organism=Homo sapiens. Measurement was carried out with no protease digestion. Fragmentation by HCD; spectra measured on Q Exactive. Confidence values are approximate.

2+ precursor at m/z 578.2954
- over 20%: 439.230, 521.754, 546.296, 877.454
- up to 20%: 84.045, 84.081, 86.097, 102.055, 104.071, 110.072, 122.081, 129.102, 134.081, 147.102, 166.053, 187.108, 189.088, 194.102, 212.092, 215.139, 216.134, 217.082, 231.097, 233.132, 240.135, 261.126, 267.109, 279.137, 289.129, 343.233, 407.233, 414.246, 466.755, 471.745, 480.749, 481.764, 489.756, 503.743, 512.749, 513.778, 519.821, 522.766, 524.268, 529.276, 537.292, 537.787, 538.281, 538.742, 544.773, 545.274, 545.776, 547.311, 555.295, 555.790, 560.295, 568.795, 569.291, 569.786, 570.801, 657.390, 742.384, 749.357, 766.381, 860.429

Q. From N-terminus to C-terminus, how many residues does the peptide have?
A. Residue count: 9.

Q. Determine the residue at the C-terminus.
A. Leucine or isoleucine, symbol L/I.

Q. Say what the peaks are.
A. 546.296 is precursor-CH4SO^2+; 877.454 is b7; 439.230 is b7^2+; 512.749 is b8^2+; 749.357 is b6; 279.137 is y2; 569.291 is precursor-H2O^2+; 503.743 is b8-H2O^2+; 569.786 is precursor-NH3^2+; 215.139 is y2-CH4SO; 84.081 is Imm-K-NH3; 407.233 is y3; 86.097 is Imm-L/I; 343.233 is y3-CH4SO; 261.126 is y2-H2O; 414.246 is b3; 84.045 is Imm-E-H2O; 860.429 is b7-NH3; 102.055 is Imm-E

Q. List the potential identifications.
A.
1) REKYGDKM(+15.99)L | near certain, 99%